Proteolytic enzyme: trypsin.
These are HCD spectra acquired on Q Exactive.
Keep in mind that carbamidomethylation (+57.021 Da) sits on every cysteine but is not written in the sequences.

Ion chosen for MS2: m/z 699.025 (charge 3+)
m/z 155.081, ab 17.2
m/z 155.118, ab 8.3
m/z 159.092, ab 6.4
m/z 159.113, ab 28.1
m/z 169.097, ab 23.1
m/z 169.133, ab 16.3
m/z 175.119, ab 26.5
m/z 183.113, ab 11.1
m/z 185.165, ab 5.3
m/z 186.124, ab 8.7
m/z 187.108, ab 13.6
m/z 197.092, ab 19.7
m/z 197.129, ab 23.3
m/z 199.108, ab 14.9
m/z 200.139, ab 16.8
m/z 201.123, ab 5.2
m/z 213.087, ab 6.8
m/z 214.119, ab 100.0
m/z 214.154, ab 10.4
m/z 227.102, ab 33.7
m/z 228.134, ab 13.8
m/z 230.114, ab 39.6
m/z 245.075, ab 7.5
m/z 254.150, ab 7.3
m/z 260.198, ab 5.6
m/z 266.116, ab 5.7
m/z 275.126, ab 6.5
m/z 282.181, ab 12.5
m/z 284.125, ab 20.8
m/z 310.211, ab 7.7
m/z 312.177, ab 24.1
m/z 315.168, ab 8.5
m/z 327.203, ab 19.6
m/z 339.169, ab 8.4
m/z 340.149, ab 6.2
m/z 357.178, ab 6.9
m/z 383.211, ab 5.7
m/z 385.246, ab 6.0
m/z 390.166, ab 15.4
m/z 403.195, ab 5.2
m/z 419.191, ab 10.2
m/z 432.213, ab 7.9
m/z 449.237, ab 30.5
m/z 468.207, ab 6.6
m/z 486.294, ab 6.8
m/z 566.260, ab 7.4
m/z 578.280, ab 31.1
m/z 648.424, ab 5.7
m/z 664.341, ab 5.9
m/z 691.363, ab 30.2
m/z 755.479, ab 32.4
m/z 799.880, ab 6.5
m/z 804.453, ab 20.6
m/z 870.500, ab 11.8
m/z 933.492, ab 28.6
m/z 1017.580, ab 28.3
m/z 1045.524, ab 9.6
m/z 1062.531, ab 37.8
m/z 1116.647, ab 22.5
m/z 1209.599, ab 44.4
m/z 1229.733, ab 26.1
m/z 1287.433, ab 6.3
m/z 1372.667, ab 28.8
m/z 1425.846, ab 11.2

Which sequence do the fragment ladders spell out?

Precursor (3+) at m/z 699.025: neutral mass 2094.053 Da.

y series, reading in from the C-terminus, initial value water plus a proton (19.018):
y1 175.119: +156.101 = R
y2 312.177: +137.058 = H
y3 449.237: +137.060 = H
y4 578.280: +129.043 = E
y5 691.363: +113.083 = L/I
y6 804.453: +113.090 = L/I
y7 933.492: +129.039 = E
y8 1062.531: +129.039 = E
y9 1209.599: +147.068 = F
y10 1372.667: +163.068 = Y
Last y -> MH+ (whole peptide): 722.39 = an unread stretch

Series: b; read from: N-terminus; start: a proton (1.007):
b2 214.119: +213.112 = a gap (could be G + R, or N + V, in either order)
b3 327.203: +113.084 = L/I

Joining the ladders at b 327.203 and y 1372.667: 396.20 = an unread stretch

So far the sequence reads [213.112]L[396.20]YFEELLEHHR, with masses in place of the unread parts. Mass does not tell L from I, so L stands for either.

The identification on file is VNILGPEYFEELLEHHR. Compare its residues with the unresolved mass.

213.112 = VN (calculated 213.111)
396.20 = LGPE (calculated 396.201)
Peptide mass: 2094.053 Da (calculated).

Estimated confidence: secure
What each peak is: 175.119 -> y1, 312.177 -> y2, 449.237 -> y3, 578.280 -> y4, 691.363 -> y5, 804.453 -> y6, 933.492 -> y7, 1062.531 -> y8, 1209.599 -> y9, 1372.667 -> y10, 799.880 -> y12++, 214.119 -> b2, 327.203 -> b3, 432.213 -> y3-NH3, 197.092 -> b2-NH3, 186.124 -> a2, 155.081 -> GP internal, 199.108 -> PE-CO internal, 200.139 -> NI-CO internal, 227.102 -> PE internal, 228.134 -> NI internal, 275.126 -> HH internal, 284.125 -> GPE internal, 390.166 -> PEY internal